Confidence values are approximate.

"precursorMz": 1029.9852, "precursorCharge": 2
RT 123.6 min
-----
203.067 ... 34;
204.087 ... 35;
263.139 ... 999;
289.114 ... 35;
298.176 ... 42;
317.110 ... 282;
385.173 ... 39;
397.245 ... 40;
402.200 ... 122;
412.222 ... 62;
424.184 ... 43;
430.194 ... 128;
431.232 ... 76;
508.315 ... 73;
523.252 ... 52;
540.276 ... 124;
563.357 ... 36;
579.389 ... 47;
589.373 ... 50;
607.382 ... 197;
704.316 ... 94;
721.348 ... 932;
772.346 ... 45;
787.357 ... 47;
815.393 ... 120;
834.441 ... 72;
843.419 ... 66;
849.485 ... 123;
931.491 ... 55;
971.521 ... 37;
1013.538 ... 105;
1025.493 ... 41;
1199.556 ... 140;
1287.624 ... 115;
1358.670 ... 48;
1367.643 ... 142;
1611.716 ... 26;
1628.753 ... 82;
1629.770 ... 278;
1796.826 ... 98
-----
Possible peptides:
1. SDNLPSSAGSGDKPLSDPAPF [fairly high]
PTMs: none; Molecular formula: C88H135N23O34; Theoretical neutral mass: 2057.9542 Da; Matched intensity: 52%; Backbone bonds with an ion: 9 of 20; Protein match: Tumor protein D54 (TPD52L2, O43399); Protein positions: 186-206; Protein's organism: Homo sapiens; Precursor neutral mass: 2057.956 Da; Stretches of unproven order: S1-D2, P5-S7, G9-D12, P14-D17, P18-A19, P20-F21
Annotated peaks:
- y2, 263.139
- b3, 317.110
- y17, 1629.770
- b4, 430.194
- a4, 402.200
- y17^2+, 815.393
- y13, 1287.624
- b19, 1796.826
- b17, 1628.753
- y4, 431.232
- y8, 843.419
- NLPS internal, 412.222
- y14, 1358.670
- b8, 772.346
- LPS internal, 298.176
- y9, 971.521
- a3, 289.114
- b2, 203.067
- b17-NH3, 1611.716

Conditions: The sample derives from Homo sapiens. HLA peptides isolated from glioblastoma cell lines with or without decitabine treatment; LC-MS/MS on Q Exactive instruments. Experimental condition: material: glioblastoma cell line cells. Dissociation method: HCD.